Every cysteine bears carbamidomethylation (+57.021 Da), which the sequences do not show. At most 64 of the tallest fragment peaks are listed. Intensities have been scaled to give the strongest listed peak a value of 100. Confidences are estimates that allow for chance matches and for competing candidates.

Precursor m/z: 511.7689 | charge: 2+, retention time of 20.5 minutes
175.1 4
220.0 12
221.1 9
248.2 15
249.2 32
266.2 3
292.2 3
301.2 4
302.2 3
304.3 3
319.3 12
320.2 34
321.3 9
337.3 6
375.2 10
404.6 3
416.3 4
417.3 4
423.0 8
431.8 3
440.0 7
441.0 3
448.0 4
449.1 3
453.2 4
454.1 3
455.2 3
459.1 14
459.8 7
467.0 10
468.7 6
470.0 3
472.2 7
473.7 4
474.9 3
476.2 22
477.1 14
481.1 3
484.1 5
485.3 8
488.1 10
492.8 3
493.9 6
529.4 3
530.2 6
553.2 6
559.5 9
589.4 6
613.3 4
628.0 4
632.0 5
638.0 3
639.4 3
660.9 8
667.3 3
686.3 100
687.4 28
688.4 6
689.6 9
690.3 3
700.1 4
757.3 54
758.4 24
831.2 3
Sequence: QHAPITAER
P(correct): 99%
Competing matches: none
Modifications: none
Elemental formula: C43H71N15O14
Protein match: UDP-N-acetylglucosamine--N-acetylmuramyl-(pentapeptide) pyrophosphoryl-undecaprenol N-acetylglucosamine transferase (murG, Q88N76)
Organism: Pseudomonas putida
Observed mass: 1021.523 Da
Order not shown by the fragments: Q1-H2, A7-E8
Fragment assignments:
175.1 → y1
248.2 → b2-18
249.2 → b2-17
266.2 → b2
320.2 → b3-17
375.2 → y3
459.1 → y4-17
476.2 → y4
530.2 → b5-17
589.4 → y5
686.3 → y6
687.4 → y6 13C
757.3 → y7
758.4 → y7 13C

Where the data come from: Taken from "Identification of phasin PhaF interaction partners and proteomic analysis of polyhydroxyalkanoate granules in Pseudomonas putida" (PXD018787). The sample derives from Pseudomonas putida KT2440. The digesting enzyme was trypsin. These are CID spectra acquired on LTQ Orbitrap Velos. Fragment masses are of low resolution, good to about 0.5 m/z.